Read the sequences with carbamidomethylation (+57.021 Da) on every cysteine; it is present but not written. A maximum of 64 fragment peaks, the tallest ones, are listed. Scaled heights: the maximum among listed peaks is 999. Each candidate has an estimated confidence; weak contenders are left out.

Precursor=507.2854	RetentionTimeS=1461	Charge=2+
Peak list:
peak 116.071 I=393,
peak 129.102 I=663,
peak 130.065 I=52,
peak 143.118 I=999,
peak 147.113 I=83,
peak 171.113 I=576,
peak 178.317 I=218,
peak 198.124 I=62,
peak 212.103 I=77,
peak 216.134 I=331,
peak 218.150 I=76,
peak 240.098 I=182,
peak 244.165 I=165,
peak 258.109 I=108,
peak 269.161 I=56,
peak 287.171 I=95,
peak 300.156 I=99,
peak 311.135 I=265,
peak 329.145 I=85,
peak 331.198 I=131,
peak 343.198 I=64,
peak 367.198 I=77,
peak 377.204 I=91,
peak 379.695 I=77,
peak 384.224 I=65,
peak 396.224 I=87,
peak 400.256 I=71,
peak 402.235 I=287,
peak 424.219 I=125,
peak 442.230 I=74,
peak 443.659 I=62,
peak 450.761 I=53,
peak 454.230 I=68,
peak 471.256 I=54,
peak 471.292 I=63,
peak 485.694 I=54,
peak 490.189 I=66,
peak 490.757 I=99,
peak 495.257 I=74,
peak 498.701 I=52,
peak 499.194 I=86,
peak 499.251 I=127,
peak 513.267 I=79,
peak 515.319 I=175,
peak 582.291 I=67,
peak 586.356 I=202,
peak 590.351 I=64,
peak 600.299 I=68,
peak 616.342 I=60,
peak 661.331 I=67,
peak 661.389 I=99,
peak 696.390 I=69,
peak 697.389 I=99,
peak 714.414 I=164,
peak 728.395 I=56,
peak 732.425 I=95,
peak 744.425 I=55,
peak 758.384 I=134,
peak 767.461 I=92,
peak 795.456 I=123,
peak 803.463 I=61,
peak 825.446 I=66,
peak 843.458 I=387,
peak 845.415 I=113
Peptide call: AVEQALASKP
Posterior probability: 0.50
Lower-ranked matches: AVEQAIASKP (0.50)
Observed mass: 1012.556 Da
Interpreted peaks (best match):
y1 116.071
a2 143.118
b2 171.113
int SK-H2O 198.124
int SK 216.134
int EQ-H2O 240.098
y2 244.165
int EQ 258.109
int ASK-H2O 269.161
int ASK 287.171
b3 300.156
int EQA-H2O 311.135
int EQA 329.145
y3 331.198
int ALAS 343.198
y4-H2O 384.224
int LASK 400.256
y4 402.235
int EQAL 442.230
a5 471.256
b5 499.251
y5 515.319
y6 586.356
y7-NH3 697.389
y7 714.414
y8-H2O 825.446
y8 843.458

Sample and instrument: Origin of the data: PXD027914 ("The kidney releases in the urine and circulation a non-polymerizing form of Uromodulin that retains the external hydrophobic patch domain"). Sample details: organism: Homo sapiens; method: Orbitrap Fusion Lumos, trypsin digest, EThcD. The proteins were cleaved with trypsin. Peptide fragmentation: HCD.